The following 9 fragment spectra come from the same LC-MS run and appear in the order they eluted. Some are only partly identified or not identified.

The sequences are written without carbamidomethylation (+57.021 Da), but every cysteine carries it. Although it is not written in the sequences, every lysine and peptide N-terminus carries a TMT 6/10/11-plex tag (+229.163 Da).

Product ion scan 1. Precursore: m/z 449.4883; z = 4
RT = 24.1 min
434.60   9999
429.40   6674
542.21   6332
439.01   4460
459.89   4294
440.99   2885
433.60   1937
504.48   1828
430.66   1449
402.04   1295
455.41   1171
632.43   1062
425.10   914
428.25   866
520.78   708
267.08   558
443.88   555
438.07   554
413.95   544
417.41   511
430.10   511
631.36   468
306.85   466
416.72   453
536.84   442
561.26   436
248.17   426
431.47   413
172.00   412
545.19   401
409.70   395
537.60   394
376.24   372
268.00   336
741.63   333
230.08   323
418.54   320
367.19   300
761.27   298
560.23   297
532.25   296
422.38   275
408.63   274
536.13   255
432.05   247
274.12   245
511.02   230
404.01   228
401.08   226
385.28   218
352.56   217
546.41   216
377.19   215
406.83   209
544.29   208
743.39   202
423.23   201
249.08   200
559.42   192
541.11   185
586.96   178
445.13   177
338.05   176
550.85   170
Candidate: unassigned

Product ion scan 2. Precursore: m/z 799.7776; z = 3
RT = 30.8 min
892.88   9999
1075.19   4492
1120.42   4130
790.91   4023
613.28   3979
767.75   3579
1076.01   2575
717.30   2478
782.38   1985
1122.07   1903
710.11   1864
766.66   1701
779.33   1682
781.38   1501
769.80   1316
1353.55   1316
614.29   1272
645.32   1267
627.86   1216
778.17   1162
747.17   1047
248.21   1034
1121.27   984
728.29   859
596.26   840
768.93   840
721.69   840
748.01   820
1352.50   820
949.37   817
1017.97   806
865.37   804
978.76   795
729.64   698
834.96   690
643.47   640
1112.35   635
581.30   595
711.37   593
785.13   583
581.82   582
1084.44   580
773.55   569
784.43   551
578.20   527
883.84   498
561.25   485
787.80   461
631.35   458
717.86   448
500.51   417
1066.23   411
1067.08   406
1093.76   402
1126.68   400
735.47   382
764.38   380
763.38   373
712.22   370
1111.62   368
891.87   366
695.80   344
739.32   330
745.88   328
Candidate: no peptide assigned

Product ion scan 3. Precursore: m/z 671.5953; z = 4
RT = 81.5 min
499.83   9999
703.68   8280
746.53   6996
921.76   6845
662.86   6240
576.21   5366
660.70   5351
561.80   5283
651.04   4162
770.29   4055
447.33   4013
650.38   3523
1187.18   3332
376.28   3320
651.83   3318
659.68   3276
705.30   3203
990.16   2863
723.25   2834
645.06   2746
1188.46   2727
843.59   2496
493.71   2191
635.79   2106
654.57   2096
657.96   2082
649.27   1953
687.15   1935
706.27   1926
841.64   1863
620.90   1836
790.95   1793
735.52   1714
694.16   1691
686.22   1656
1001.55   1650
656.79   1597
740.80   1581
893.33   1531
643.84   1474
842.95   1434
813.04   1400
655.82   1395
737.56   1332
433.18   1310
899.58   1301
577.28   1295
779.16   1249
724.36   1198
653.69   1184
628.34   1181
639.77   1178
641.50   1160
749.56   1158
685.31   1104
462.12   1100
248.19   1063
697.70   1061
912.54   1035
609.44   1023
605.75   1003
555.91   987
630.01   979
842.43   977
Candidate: unassigned

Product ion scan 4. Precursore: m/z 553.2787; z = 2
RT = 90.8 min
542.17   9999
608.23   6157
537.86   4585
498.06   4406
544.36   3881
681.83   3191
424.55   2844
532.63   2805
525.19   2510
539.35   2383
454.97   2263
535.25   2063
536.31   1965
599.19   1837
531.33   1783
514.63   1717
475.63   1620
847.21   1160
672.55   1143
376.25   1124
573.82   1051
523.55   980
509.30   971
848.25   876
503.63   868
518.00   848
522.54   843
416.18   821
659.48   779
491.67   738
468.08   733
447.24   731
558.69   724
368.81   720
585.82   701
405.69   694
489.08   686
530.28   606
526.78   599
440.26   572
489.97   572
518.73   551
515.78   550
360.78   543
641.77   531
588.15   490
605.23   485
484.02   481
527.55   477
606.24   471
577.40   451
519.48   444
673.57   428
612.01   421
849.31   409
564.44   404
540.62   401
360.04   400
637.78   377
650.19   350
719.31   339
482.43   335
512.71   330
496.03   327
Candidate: unassigned

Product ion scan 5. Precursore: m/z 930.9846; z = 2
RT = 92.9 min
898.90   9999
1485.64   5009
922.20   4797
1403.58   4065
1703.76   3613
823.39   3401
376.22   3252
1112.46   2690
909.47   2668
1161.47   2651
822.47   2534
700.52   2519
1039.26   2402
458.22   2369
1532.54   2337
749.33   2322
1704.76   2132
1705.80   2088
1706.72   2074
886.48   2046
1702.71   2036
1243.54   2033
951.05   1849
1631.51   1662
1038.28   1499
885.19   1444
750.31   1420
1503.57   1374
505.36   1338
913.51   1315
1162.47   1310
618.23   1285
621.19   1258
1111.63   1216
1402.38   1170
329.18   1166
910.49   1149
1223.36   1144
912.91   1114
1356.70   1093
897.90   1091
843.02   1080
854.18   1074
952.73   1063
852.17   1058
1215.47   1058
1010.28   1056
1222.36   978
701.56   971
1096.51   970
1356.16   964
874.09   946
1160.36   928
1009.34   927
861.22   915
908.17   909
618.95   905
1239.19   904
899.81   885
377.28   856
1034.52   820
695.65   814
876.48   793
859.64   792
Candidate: no confident match

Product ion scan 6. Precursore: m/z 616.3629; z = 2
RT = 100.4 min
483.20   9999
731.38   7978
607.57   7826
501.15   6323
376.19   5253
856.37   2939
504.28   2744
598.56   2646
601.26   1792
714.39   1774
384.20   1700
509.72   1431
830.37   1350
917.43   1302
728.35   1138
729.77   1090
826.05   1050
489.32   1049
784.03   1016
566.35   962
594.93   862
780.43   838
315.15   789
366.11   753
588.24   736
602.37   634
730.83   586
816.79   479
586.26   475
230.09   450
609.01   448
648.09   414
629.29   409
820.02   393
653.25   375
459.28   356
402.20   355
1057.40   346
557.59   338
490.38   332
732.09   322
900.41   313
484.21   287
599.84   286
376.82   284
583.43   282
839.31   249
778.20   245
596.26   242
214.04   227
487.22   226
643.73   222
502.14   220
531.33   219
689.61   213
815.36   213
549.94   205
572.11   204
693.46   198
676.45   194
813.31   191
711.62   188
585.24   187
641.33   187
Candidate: none found

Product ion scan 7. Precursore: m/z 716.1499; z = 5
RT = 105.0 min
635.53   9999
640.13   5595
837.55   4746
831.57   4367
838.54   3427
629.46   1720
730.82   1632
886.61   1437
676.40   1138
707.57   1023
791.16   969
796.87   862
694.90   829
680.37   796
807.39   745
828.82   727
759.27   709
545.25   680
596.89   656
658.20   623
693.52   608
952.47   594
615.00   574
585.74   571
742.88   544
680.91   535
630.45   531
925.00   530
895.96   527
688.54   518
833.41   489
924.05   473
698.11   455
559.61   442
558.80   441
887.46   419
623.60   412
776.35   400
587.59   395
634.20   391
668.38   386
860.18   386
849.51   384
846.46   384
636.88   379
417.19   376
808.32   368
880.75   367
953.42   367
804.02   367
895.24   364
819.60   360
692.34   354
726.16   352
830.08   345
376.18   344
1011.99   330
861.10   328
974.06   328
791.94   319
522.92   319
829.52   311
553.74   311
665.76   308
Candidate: unknown

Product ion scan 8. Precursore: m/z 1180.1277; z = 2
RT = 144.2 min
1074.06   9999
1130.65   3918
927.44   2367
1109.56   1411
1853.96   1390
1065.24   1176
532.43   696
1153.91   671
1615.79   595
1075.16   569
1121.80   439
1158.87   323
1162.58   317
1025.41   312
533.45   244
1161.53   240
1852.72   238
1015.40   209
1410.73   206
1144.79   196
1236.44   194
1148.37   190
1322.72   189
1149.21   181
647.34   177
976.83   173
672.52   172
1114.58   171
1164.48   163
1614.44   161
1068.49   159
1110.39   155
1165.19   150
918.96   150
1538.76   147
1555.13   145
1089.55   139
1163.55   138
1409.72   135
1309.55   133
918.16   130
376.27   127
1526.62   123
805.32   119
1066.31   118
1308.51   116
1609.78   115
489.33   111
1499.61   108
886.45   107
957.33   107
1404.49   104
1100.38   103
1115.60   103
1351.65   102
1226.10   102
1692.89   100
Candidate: unassigned

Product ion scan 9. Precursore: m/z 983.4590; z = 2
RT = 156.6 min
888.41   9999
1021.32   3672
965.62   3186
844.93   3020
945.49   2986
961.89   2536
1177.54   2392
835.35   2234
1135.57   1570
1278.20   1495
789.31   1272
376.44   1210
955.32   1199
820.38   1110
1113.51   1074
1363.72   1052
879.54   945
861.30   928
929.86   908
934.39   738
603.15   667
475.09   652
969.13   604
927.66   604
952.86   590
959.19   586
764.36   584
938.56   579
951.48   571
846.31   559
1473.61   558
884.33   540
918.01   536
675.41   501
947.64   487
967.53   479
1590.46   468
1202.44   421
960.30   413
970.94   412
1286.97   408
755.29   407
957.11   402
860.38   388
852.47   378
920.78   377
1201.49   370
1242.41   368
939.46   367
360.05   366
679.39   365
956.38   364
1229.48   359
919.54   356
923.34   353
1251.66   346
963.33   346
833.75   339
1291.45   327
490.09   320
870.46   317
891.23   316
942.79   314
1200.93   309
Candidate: DGTCTLQDCM(+15.99)YK
Probability: 30%
Interpreted peaks:
y1 376.44
y4 846.31
y7 1202.44
b5 764.36
b11 1590.46

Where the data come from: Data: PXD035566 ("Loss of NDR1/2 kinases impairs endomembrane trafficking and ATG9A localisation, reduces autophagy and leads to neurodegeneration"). Origin (species): Mus musculus. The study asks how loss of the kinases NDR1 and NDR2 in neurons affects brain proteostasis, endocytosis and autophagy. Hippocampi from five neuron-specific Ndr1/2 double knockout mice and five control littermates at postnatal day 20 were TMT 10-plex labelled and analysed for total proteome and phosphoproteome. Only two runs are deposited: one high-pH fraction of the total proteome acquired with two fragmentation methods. The sample: strain: C57BL/6J background; material: hippocampus; time: postnatal day 20; extract: total proteome (phospho-enrichment flow-through), high-pH reversed-phase fraction; tmt mix: 5 control and 5 Ndr1/2 double knockout hippocampi; fraction: high-pH fraction 4. The peptides result from digestion with trypsin. Fragmentation: CID; instrument: Orbitrap Eclipse. Fragments were measured at unit resolution, so match them within 0.5 m/z.